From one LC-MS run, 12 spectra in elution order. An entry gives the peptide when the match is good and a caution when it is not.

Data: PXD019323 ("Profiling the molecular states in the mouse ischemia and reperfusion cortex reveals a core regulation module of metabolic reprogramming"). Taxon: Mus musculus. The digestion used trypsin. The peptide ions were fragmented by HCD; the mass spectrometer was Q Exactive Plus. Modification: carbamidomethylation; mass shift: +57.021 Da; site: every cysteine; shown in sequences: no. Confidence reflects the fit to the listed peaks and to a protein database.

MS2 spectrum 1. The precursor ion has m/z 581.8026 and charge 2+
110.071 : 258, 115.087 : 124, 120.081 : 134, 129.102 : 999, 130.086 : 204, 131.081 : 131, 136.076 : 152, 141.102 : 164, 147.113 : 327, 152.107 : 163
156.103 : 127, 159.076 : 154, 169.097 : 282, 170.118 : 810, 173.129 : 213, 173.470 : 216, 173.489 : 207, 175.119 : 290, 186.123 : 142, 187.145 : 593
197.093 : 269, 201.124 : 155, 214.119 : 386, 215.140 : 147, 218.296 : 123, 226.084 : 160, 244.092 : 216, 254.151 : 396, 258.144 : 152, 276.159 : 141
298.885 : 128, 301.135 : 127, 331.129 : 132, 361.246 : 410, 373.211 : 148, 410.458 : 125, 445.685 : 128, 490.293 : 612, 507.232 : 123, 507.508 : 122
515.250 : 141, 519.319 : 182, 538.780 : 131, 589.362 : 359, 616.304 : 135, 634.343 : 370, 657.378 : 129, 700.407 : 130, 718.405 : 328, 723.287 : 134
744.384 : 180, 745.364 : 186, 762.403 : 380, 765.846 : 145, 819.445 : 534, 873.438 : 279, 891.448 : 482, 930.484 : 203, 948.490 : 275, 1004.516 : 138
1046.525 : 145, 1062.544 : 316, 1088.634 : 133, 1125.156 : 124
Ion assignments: 147.11 = y1 +K | 361.25 = y2 +K[hydroxyisobutyryl] | 519.32 = y4 +SA | 634.34 = y5 +D | 762.40 = y6 +Q | 891.45 = y7 +E | 1004.52 = y8 +L | 159.08 = b2 +AS | 129.10 = y1-H2O | 130.09 = y1-NH3 | 744.38 = y6-H2O | 745.36 = y6-NH3 | 873.44 = y7-H2O | 254.15 = b3-H2O | 131.08 = a2 | 331.13 = internal QDS | 373.21 = internal SAK[hydroxyisobutyryl]
Top hit: ASLEQDSAK[hydroxyisobutyryl]K - fairly confident, 90%
Mods: hydroxyisobutyrylation on K9
Formula: C48H83N13O20
Precursor error: +2.5 ppm
Matched intensity: 33%
Organism: Mus musculus
Measured neutral mass: 1161.591 Da

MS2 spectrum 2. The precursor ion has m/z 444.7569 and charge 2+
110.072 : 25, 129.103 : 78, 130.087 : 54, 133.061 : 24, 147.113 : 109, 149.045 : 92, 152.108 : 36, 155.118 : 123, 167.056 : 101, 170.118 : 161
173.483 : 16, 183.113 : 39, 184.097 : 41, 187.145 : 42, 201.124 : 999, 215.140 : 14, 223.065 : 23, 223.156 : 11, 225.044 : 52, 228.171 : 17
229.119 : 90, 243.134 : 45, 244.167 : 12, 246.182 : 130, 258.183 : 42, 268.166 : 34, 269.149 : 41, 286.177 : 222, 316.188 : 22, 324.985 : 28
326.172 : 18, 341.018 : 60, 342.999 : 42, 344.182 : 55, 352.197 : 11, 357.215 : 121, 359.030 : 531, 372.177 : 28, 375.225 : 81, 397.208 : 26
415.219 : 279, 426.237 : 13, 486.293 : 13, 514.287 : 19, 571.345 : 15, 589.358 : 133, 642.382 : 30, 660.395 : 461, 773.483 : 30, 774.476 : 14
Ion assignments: 147.11 = y1 +K | 246.18 = y2 +V | 375.23 = y3 +E | 589.36 = y4 +K[hydroxyisobutyryl] | 660.40 = y5 +A | 773.48 = y6 +I | 229.12 = b2 +DI | 514.29 = b4 +AK[hydroxyisobutyryl] | 129.10 = y1-H2O | 130.09 = y1-NH3 | 228.17 = y2-H2O | 357.22 = y3-H2O | 571.35 = y4-H2O | 286.18 = y4-H2O++ | 642.38 = y5-H2O | 201.12 = a2 | 486.29 = a4 | 316.19 = internal K[hydroxyisobutyryl]E-CO | 326.17 = internal K[hydroxyisobutyryl]E-H2O | 344.18 = internal K[hydroxyisobutyryl]E | 397.21 = internal AK[hydroxyisobutyryl]E-H2O | 415.22 = internal AK[hydroxyisobutyryl]E
Top hit: DIAK[hydroxyisobutyryl]EVK - fairly confident, 90%
Mods: hydroxyisobutyrylation on K4
Formula: C39H69N9O14
Precursor error: +3.2 ppm
Matched intensity: 64%
Measured neutral mass: 887.499 Da

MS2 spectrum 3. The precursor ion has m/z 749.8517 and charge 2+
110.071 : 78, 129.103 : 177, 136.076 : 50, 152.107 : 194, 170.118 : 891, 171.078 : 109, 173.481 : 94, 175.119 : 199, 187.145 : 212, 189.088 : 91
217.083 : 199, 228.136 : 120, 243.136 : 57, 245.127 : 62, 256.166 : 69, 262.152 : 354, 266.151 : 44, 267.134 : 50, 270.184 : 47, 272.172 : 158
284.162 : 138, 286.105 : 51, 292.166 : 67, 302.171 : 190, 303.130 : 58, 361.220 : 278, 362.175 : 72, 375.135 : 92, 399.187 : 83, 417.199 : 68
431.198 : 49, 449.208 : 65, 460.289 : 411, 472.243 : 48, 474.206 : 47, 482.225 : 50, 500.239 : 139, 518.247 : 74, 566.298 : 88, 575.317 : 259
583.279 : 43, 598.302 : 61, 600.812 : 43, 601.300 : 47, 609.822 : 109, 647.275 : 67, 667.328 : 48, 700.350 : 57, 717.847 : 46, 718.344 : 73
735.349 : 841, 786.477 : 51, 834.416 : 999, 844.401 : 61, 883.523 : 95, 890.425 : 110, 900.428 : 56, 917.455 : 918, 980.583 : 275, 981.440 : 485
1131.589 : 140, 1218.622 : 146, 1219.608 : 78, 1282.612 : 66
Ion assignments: 175.12 = y1 +R | 262.15 = y2 +S | 361.22 = y3 +V | 460.29 = y4 +V | 575.32 = y5 +D | 735.35 = y6 +C | 834.42 = y7 +V | 598.30 = y9++ +K[hydroxyisobutyryl]M[Oxidation] | 1282.61 = y10 +S | 217.08 = b2 +TD | 518.25 = b4 +SK[hydroxyisobutyryl] | 245.13 = y2-NH3 | 917.46 = y8-CH4SO | 482.23 = y8-H2O++ | 1131.59 = y9-CH4SO | 566.30 = y9-CH4SO++ | 1218.62 = y10-CH4SO | 286.11 = b3-H2O | 500.24 = b4-H2O | 647.28 = b5-H2O | 700.35 = b6-CH4SO | 189.09 = a2 | 717.85 = precursor-CH4SO++ | 284.16 = internal SK[hydroxyisobutyryl]-H2O | 302.17 = internal SK[hydroxyisobutyryl] | 362.18 = internal K[hydroxyisobutyryl]M[Oxidation] | 375.14 = internal VCD | 399.19 = internal DSK[hydroxyisobutyryl]-H2O | 417.20 = internal DSK[hydroxyisobutyryl] | 431.20 = internal SK[hydroxyisobutyryl]M[Oxidation]-H2O | 449.21 = internal SK[hydroxyisobutyryl]M[Oxidation] | 474.21 = internal VCDV | 718.34 = precursor-CH4SO++ M+1
Top hit: TDSK[hydroxyisobutyryl]M[Oxidation]VCDVVSR - fairly confident, 90%
Mods: hydroxyisobutyrylation on K4 and oxidation on M5
Formula: C59H103N17O24S2
Precursor error: +5.7 ppm
Matched intensity: 62%
Organism: Mus musculus
Measured neutral mass: 1497.689 Da

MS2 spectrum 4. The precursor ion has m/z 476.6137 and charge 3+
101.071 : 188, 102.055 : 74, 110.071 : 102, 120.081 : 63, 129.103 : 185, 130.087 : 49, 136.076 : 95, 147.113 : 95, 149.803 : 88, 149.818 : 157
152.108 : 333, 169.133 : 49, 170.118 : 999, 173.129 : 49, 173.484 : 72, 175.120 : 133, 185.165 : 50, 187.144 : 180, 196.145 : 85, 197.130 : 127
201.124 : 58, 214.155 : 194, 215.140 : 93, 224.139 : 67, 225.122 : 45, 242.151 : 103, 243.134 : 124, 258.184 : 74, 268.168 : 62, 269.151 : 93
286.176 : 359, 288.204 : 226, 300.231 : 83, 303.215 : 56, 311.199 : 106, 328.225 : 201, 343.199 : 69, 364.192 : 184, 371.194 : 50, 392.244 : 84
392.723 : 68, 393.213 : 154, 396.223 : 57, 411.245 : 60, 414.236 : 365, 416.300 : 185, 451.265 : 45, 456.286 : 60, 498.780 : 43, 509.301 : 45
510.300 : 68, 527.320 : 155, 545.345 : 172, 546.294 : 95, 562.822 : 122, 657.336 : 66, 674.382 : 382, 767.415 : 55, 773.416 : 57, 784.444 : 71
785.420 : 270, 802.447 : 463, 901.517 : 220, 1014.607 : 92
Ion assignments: 147.11 = y1 +K | 303.22 = y2 +R | 152.11 = y2++ | 416.30 = y3 +L | 545.35 = y4 +E | 674.38 = y5 +E | 802.45 = y6 +Q | 901.52 = y7 +V | 451.27 = y7++ | 1014.61 = y8 +L | 286.18 = b2 +AK[hydroxyisobutyryl] | 414.24 = b3 +Q | 527.32 = b4 +L | 129.10 = y1-H2O | 130.09 = y1-NH3 | 784.44 = y6-H2O | 785.42 = y6-NH3 | 392.72 = y6-H2O++ | 393.21 = y6-NH3++ | 562.82 = y9-H2O++ | 268.17 = b2-H2O | 269.15 = b2-NH3 | 396.22 = b3-H2O | 509.30 = b4-H2O | 510.30 = b4-NH3 | 258.18 = a2 | 214.16 = internal QL-CO | 215.14 = internal EL-CO | 225.12 = internal EL-H2O | 242.15 = internal QL | 243.13 = internal EL | 343.20 = internal K[hydroxyisobutyryl]Q | 456.29 = internal K[hydroxyisobutyryl]QL | 101.07 = imm(Q) | 102.06 = imm(E)
Top hit: AK[hydroxyisobutyryl]QLVQEELRK - fairly confident, 90%
Mods: hydroxyisobutyrylation on K2
Formula: C62H110N18O20
Precursor error: +3.4 ppm
Matched intensity: 58%
Organism: Mus musculus
Measured neutral mass: 1426.819 Da

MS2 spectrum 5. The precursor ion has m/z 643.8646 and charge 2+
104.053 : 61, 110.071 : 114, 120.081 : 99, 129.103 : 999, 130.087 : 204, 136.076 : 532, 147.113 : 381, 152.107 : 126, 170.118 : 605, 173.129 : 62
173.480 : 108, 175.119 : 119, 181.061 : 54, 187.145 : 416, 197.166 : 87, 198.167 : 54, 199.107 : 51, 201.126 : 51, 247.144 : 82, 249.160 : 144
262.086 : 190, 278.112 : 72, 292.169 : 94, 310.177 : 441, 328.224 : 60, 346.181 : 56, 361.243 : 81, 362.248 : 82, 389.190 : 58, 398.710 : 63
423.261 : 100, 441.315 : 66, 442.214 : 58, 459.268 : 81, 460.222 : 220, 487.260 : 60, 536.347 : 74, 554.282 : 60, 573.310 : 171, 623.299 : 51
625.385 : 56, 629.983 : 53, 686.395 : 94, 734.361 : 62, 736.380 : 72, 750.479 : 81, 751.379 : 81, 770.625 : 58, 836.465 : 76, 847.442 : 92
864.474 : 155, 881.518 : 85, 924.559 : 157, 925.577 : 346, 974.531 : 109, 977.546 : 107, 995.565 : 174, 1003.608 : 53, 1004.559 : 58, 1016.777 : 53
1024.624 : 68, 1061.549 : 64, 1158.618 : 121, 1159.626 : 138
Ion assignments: 147.11 = y1 +K | 310.18 = y2 +Y | 423.26 = y3 +I | 536.35 = y4 +L | 750.48 = y5 +K[hydroxyisobutyryl] | 881.52 = y6 +M | 995.57 = y7 +N | 1158.62 = y8 +Y | 292.17 = b2 +KY | 751.38 = b5 +NMK[hydroxyisobutyryl] | 864.47 = b6 +L | 977.55 = b7 +I | 129.10 = y1-H2O | 130.09 = y1-NH3 | 734.36 = b5-NH3 | 847.44 = b6-NH3 | 459.27 = internal MK[hydroxyisobutyryl]L | 460.22 = internal NMK[hydroxyisobutyryl] | 573.31 = internal NMK[hydroxyisobutyryl]L | 104.05 = imm(M) | 136.08 = imm(Y) | 1159.63 = y8 M+1
Top hit: KYNMK[hydroxyisobutyryl]LIYK - fairly confident, 90%
Mods: hydroxyisobutyrylation on K5
Formula: C61H99N13O15S
Precursor error: +3.3 ppm
Matched intensity: 50%
Organism: Mus musculus
Measured neutral mass: 1285.715 Da

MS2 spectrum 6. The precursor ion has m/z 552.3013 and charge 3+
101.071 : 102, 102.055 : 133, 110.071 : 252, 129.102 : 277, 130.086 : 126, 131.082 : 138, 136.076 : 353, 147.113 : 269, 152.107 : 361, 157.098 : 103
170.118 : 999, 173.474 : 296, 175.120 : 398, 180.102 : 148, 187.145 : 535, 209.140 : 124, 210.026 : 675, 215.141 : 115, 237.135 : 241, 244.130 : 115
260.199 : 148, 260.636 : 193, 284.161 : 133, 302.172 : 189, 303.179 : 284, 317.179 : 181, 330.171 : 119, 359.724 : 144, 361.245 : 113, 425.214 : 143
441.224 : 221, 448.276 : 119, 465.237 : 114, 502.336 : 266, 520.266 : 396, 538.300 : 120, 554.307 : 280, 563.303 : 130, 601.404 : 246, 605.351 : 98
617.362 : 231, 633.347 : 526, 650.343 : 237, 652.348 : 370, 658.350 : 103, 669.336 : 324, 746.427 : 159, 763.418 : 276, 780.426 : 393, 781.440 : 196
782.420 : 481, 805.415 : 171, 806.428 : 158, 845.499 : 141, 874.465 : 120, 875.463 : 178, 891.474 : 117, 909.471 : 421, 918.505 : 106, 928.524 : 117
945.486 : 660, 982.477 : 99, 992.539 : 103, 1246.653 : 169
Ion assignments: 175.12 = y1 +R | 502.34 = y3 +K[hydroxyisobutyryl]L | 617.36 = y4 +D | 780.43 = y5 +Y | 909.47 = y6 +E | 520.27 = b4 | 260.64 = b4++ | 633.35 = b5 +L | 317.18 = b5++ | 746.43 = b6 +I | 875.46 = b7 +E | 1246.65 = y9-H2O | 605.35 = a5 | 102.06 = imm(E) | 110.07 = imm(H) | 136.08 = imm(Y)
Top hit: HRPELIEYDK[hydroxyisobutyryl]LR - fairly confident, 90%
Mods: hydroxyisobutyrylation on K10
Formula: C74H119N21O22
Precursor error: -1.1 ppm
Matched intensity: 28%
Organism: Mus musculus
Measured neutral mass: 1653.882 Da

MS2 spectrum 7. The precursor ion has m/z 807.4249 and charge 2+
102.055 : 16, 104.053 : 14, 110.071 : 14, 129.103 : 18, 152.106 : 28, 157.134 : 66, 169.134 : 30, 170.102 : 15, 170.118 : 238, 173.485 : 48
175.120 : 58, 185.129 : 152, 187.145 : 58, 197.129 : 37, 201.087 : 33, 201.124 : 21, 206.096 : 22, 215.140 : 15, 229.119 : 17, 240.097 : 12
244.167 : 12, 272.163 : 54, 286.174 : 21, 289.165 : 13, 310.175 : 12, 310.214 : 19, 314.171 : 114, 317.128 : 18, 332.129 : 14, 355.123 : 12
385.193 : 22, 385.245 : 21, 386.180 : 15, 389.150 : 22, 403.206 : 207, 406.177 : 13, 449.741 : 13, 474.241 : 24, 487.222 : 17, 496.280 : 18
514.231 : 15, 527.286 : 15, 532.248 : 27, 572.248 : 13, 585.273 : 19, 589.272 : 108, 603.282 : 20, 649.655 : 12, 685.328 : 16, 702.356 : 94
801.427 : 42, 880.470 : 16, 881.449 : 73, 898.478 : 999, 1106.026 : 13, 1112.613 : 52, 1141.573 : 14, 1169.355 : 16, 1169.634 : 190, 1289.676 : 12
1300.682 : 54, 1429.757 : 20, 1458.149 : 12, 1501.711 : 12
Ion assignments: 175.12 = y1 +R | 289.17 = y2 +N | 403.21 = y3 +N | 532.25 = y4 +E | 589.27 = y5 +G | 702.36 = y6 +L | 801.43 = y7 +V | 898.48 = y8 +P | 449.74 = y8++ | 1112.61 = y9 +K[hydroxyisobutyryl] | 1169.63 = y10 +G | 1300.68 = y11 +M | 185.13 = b2 +IA | 314.17 = b3 +E | 385.19 = y3-H2O | 386.18 = y3-NH3 | 572.25 = y5-NH3 | 685.33 = y6-NH3 | 880.47 = y8-H2O | 881.45 = y8-NH3 | 157.13 = a2 | 169.13 = internal PV-CO | 197.13 = internal PV | 201.09 = internal AE | 244.17 = internal GK[hydroxyisobutyryl]-CO | 272.16 = internal GK[hydroxyisobutyryl] | 310.21 = internal PVL | 332.13 = internal AEM | 389.15 = internal AEMG | 496.28 = internal PVLGE | 102.06 = imm(E) | 104.05 = imm(M)
Top hit: IAEMGK[hydroxyisobutyryl]PVLGENNR - fairly confident, 90%
Mods: hydroxyisobutyrylation on K6
Formula: C68H116N20O23S
Precursor error: +6.8 ppm
Matched intensity: 76%
Measured neutral mass: 1612.835 Da

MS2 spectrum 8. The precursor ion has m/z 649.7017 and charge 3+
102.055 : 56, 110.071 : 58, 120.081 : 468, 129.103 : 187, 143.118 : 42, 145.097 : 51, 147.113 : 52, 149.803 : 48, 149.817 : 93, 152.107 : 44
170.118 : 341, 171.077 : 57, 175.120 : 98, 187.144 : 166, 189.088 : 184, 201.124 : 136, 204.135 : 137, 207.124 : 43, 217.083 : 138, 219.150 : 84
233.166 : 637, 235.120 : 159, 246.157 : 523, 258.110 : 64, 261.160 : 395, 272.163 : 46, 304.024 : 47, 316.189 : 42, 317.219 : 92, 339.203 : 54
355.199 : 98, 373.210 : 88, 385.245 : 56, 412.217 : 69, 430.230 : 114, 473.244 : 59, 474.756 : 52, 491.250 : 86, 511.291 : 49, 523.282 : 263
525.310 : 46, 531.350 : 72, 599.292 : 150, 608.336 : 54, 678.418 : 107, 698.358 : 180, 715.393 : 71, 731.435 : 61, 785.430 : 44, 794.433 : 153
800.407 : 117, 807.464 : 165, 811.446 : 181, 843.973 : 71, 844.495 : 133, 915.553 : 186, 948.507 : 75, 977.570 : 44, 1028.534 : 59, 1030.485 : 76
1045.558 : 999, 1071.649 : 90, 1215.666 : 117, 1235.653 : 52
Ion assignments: 175.12 = y1 +R | 246.16 = y2 +A | 599.29 = y5 +THD | 698.36 = y6 +V | 811.45 = y7 +L | 948.51 = y8 +H | 474.76 = y8++ | 1045.56 = y9 +P | 523.28 = y9++ | 1215.67 = y11 +GI | 608.34 = y11++ | 794.43 = y14++ +GTK[hydroxyisobutyryl] | 843.97 = y15++ +V | 261.16 = b2 +IF | 1028.53 = y9-NH3 | 233.17 = a2 | 201.12 = internal VT | 207.12 = internal PH-CO | 235.12 = internal PH | 272.16 = internal K[hydroxyisobutyryl]G | 316.19 = internal TK[hydroxyisobutyryl] | 355.20 = internal GTK[hydroxyisobutyryl]-H2O | 373.21 = internal GTK[hydroxyisobutyryl] | 385.25 = internal K[hydroxyisobutyryl]GI | 430.23 = internal GTK[hydroxyisobutyryl]G | 110.07 = imm(H) | 120.08 = imm(F)
Top hit: IFVGTK[hydroxyisobutyryl]GIPHLVTHDAR - fairly confident, 90%
Mods: hydroxyisobutyrylation on K6
Formula: C89H143N25O24
Precursor error: +4.9 ppm
Matched intensity: 61%
Organism: Mus musculus
Measured neutral mass: 1946.083 Da

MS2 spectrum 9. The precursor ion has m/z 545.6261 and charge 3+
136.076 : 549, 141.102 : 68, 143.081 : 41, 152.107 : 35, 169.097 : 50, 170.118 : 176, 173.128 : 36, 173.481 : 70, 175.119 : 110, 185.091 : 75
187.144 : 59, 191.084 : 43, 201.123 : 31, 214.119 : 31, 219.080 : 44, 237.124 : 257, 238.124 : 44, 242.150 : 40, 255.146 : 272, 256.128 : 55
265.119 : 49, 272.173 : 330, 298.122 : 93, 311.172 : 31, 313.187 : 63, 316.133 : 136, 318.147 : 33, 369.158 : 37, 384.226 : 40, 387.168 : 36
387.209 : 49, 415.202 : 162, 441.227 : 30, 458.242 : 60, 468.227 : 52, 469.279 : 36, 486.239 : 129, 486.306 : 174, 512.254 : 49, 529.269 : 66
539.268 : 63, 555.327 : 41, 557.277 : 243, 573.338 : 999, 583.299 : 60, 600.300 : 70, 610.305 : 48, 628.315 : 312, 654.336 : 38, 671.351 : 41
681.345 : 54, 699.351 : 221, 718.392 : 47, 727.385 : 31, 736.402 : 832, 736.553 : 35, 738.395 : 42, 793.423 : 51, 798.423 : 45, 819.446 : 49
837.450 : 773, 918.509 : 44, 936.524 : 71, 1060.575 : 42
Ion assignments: 175.12 = y1 +R | 272.17 = y2 +P | 486.31 = y3 +K[hydroxyisobutyryl] | 573.34 = y4 +S | 736.40 = y5 +Y | 837.45 = y6 +T | 936.52 = y7 +V | 169.10 = b2 +AP | 256.13 = b3 +S | 387.17 = b4 +M | 486.24 = b5 +V | 557.28 = b6 +A | 628.32 = b7 +A | 699.35 = b8 +A | 798.42 = b9 +V | 255.15 = y2-NH3 | 469.28 = y3-NH3 | 555.33 = y4-H2O | 718.39 = y5-H2O | 819.45 = y6-H2O | 918.51 = y7-H2O | 1060.58 = y9-H2O | 369.16 = b4-H2O | 468.23 = b5-H2O | 539.27 = b6-H2O | 610.31 = b7-H2O | 681.35 = b8-H2O | 141.10 = a2 | 458.24 = a5 | 143.08 = internal AA | 173.13 = internal VT-CO | 185.09 = internal PS | 191.08 = internal SM-CO | 201.12 = internal VT | 214.12 = internal AAA | 219.08 = internal SM | 237.12 = internal TY-CO | 242.15 = internal VAA | 265.12 = internal TY | 298.12 = internal PSM-H2O | 313.19 = internal VAAA | 316.13 = internal PSM | 318.15 = internal SMV | 415.20 = internal PSMV | 136.08 = imm(Y)
Top hit: APSMVAAAVTYSK[hydroxyisobutyryl]PR - fairly confident, 90%
Mods: hydroxyisobutyrylation on K13
Formula: C72H119N19O22S
Precursor error: +4.1 ppm
Matched intensity: 87%
Organism: Mus musculus
Measured neutral mass: 1633.856 Da

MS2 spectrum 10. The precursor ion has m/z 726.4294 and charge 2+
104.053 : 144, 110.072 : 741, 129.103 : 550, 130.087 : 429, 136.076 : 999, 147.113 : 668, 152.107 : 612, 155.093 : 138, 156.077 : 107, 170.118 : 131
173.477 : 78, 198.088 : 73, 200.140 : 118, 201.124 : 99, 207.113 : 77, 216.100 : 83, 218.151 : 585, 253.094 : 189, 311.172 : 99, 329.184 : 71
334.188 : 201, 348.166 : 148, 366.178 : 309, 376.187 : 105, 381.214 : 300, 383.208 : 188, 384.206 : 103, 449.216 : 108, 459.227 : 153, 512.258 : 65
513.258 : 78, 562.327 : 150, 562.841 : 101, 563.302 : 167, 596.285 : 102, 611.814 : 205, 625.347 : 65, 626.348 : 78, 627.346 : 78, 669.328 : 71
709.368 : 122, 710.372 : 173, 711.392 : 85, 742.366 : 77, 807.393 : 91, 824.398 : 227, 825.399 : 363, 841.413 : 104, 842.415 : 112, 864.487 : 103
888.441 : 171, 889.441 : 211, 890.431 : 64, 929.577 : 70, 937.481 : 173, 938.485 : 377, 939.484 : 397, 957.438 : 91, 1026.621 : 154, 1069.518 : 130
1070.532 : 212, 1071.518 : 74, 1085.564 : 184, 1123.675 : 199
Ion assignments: 147.11 = y1 +K | 929.58 = y8 | 1026.62 = y9 +P | 1123.68 = y10 +P | 216.10 = b2 +QS | 329.18 = b3 +L | 129.10 = y1-H2O | 130.09 = y1-NH3 | 198.09 = b2-H2O | 311.17 = b3-H2O
Top hit: QSLPPGLAVK[hydroxyisobutyryl]DLK - doubtful, 35%
Measured neutral mass: 1450.844 Da

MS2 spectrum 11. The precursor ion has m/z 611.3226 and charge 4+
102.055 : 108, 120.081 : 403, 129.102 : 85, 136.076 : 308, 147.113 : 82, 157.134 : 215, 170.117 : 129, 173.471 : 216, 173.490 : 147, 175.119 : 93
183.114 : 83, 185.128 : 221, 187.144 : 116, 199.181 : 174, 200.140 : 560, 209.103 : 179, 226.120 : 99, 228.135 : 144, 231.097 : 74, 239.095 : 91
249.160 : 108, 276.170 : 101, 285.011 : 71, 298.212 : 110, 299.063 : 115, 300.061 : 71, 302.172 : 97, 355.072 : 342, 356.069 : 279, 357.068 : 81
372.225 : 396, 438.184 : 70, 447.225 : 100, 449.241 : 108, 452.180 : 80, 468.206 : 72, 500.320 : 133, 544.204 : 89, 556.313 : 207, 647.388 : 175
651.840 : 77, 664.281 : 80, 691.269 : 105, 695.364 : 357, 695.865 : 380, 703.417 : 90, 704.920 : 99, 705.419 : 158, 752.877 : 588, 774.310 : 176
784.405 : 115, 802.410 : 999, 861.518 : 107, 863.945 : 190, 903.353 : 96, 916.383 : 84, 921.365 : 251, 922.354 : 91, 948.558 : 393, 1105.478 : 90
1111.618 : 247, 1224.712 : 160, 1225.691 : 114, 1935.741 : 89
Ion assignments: 147.11 = y1 +K | 372.23 = y3 +PQ | 500.32 = y4 +K | 647.39 = y5 +F | 861.52 = y6 +K[hydroxyisobutyryl] | 948.56 = y7 +S | 1111.62 = y8 +Y | 556.31 = y8++ | 1224.71 = y9 +L | 704.92 = y11++ +AI | 209.10 = b2 +AH | 544.20 = b5 +M[Oxidation]GM | 691.27 = b6 +F | 921.37 = b8 +TE | 1105.48 = b10 +LA | 129.10 = y1-H2O | 774.31 = b7-H2O | 903.35 = b8-H2O | 452.18 = b8-H2O++ | 298.21 = internal LAI | 449.24 = internal SK[hydroxyisobutyryl]F | 102.06 = imm(E) | 120.08 = imm(F) | 136.08 = imm(Y) | 705.42 = y11++ M+1
Top hit: AHM[Oxidation]GMFTELAILYSK[hydroxyisobutyryl]FKPQK - tentative, 50% or AHMGM[Oxidation]FTELAILYSK[hydroxyisobutyryl]FKPQK - tentative, 40%
Localization is not certain.
Measured neutral mass: 2441.261 Da

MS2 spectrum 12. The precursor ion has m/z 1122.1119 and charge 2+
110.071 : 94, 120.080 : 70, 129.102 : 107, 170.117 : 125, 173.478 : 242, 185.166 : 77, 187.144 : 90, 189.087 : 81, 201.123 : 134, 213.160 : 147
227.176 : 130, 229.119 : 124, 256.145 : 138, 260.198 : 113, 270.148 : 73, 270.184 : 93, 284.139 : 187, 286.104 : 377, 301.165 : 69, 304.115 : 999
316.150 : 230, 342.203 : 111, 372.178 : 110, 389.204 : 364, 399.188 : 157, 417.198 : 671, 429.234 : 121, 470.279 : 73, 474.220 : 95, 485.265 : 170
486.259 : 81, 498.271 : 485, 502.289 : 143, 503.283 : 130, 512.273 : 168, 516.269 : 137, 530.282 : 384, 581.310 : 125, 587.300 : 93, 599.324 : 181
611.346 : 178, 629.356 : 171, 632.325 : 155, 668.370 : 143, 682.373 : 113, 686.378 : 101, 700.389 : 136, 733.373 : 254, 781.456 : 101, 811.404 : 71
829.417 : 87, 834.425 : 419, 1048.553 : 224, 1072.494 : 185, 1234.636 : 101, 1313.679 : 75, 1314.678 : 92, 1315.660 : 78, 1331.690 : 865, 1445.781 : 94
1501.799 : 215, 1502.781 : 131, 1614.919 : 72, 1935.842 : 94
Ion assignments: 260.20 = y2 +LK | 503.28 = y4 +QD | 632.33 = y5 +E | 733.37 = y6 +T | 834.43 = y7 +T | 1048.55 = y8 +K[hydroxyisobutyryl] | 1234.64 = y9 +W | 1331.69 = y10 +P | 1501.80 = y12 +GL | 189.09 = b2 +TS | 304.12 = b3 +D | 417.20 = b4 +L | 530.28 = b5 +I | 629.36 = b6 +V | 129.10 = y1-H2O | 486.26 = y4-NH3 | 1313.68 = y10-H2O | 1314.68 = y10-NH3 | 286.10 = b3-H2O | 399.19 = b4-H2O | 512.27 = b5-H2O | 611.35 = b6-H2O | 781.46 = b8-H2O | 389.20 = a4 | 502.29 = a5 | 185.17 = internal IV-CO | 201.12 = internal DL-CO | 213.16 = internal IV | 227.18 = internal LI | 229.12 = internal DL | 256.15 = internal PW-CO | 270.18 = internal VLG | 284.14 = internal PW | 316.15 = internal SDL | 342.20 = internal DLI | 429.23 = internal SDLI | 498.27 = internal PWK[hydroxyisobutyryl] | 599.32 = internal PWK[hydroxyisobutyryl]T
Top hit: TSDLIVLGLPWK[hydroxyisobutyryl]TTEQDLK - fairly confident, 90%
Mods: hydroxyisobutyrylation on K12
Formula: C102H167N23O33
Precursor error: -0.2 ppm
Matched intensity: 75%
Organism: Mus musculus
Measured neutral mass: 2242.209 Da